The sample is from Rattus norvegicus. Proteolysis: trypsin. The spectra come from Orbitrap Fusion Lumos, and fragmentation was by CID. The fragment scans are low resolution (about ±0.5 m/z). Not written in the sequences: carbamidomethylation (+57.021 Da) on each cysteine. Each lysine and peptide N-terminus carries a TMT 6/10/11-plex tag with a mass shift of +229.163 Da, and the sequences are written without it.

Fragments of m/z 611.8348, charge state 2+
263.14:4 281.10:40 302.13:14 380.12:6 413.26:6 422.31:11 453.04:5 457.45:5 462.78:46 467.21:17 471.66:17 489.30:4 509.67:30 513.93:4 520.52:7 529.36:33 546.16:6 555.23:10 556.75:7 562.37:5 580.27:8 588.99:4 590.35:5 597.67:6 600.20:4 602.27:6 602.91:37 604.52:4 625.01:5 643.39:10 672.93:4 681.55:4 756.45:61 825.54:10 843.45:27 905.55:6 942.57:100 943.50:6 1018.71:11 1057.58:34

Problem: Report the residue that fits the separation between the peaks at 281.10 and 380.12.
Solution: The gap equals 99.02 and corresponds to valine (V), which has a residue mass of 99.07.

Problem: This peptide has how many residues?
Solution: 8 amino acid residues.

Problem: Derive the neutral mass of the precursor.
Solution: 1221.655 Da, calculated as (m/z − 1.00728) × 2.

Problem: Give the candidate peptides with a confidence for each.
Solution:
1) LNWLSVDF (prob. 0.99)

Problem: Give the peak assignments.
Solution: y2 281.10 | y3 380.12 | y4 467.21 | y5 580.27 | b3 643.39 | b4 756.45 | b5 843.45 | b6 942.57 | b7 1057.58 | y2-H2O 263.14 | y5-H2O 562.37 | b5-H2O 825.54 | prec-H2O++ 602.91 | b6 isotope 943.50

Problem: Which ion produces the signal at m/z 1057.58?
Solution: The peak at m/z 1057.58 is b7: the first 7 residues (LNWLSVD), charge 1+.

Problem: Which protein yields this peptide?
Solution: Prostaglandin E synthase 3 (Ptges3, P83868), residues 96 to 103 (not unique: other genes encoding it, 2).